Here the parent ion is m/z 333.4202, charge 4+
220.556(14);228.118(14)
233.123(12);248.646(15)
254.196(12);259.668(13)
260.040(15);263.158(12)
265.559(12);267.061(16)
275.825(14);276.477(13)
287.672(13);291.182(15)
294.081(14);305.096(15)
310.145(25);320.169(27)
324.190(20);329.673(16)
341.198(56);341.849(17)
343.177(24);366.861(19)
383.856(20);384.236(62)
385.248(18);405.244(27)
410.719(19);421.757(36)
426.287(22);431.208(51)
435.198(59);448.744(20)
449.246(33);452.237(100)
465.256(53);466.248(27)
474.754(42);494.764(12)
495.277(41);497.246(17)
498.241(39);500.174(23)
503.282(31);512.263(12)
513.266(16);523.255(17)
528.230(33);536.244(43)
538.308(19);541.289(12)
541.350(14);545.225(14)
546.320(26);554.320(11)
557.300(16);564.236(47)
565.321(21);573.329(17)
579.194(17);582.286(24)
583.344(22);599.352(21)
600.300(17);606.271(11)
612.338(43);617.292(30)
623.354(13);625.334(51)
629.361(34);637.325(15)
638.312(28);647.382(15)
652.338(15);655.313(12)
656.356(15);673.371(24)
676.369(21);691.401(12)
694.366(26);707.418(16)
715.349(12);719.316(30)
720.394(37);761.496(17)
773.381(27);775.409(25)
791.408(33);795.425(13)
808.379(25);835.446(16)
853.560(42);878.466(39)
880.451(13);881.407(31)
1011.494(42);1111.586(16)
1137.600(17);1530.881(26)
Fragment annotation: 498.241 y3 +RHW | 384.236 y5++ +IR | 448.744 y6++ +E | 1011.494 y7 +D | 320.169 b2 +RY | 435.198 b3 +D | 564.236 b4 +E | 495.277 b7++ +IRR | 637.325 y4-NH3 | 878.466 y6-H2O | 497.246 y7-H2O++ | 536.244 a4
Peptide candidates:
#1 RYDEIRRHW 99%
Mass error: -13.0 ppm | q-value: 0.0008 | Source protein: Large ribosomal subunit protein eL8 (RPL7A, P62424) | Location: 229-237 | Neutral mass: 1329.652 Da

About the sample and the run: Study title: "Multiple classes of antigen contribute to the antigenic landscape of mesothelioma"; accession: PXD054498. Material from Homo sapiens was analysed. The sample: material: pleural effusion cells; clinical group: epithelioid malignant pleural mesothelioma; extract: HLA class I peptides (W6/32 immunoprecipitation). The experiment did not involve protease digestion of the sample. For these measurements the instrument was Bruker Daltonics timsTOF series.